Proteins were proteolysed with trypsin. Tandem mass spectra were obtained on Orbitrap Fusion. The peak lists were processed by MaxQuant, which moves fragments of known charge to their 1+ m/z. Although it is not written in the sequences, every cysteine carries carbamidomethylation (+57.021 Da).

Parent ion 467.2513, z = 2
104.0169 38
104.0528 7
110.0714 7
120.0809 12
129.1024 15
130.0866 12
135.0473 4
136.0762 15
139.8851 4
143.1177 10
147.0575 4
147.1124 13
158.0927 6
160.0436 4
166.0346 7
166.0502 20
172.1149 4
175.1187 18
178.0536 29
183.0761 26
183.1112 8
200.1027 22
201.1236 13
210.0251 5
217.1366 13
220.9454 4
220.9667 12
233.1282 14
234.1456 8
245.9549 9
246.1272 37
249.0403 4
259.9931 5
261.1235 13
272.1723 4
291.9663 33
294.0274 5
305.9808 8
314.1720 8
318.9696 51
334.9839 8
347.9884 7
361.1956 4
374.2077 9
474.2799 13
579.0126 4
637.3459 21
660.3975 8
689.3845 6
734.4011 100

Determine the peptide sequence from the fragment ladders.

With a charge of 2+, the precursor at m/z 467.2513 amounts to 932.488 Da as a neutral molecule.

y series, read from the C-terminus, beginning at water plus a proton (19.018):
y1 175.1187: +156.1009 = R
y2 361.1956: +186.0769 = W
y3 474.2799: +113.0843 = L/I
y4 637.3459: +163.0660 = Y
y5 734.4011: +97.0552 = P
Gap between the last y ion and the whole peptide (MH+): 199.09 = a gap consistent with A + Q

Together the steps give (199.09 Da)PYLWR, with each open stretch written as its mass. Mass does not tell L from I, so L stands for either.

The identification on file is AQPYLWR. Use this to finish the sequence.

AQ weighs 199.096, for the gap of 199.09.
Calculated mass 932.487 Da; observed 932.488 Da.

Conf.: 99%
Ion assignments:
136.0762 → Y immonium
158.0927 → y1-17
175.1187 → y1
183.0761 → b2-17
200.1027 → b2
361.1956 → y2
374.2077 → int. PYL
474.2799 → y3
637.3459 → y4
734.4011 → y5